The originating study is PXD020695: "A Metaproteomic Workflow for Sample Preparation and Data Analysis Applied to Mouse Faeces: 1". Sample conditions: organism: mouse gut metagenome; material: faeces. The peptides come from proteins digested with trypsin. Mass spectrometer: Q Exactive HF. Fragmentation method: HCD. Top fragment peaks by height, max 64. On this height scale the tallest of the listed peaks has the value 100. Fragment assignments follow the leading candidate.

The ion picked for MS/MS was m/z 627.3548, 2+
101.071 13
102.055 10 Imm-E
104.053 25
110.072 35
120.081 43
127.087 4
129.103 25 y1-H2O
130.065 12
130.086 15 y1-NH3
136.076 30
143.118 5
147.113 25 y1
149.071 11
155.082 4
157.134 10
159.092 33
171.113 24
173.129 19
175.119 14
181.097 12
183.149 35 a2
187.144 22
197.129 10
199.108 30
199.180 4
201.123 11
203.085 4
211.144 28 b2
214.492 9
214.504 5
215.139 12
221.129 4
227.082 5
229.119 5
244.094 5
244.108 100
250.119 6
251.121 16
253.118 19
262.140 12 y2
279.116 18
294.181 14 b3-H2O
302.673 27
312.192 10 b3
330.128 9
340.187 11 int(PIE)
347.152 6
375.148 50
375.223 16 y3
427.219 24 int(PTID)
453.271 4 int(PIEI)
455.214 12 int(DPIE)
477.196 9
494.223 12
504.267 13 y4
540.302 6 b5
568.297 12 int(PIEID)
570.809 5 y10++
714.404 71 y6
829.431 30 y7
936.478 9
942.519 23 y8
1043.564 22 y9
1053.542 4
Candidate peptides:
#1 LPTIDPIEIDK [0.99]
Mods: none
Precursor error: +2.9 ppm
Cleavages seen: 9 of 10
Residues whose order the peaks leave open: P6-I7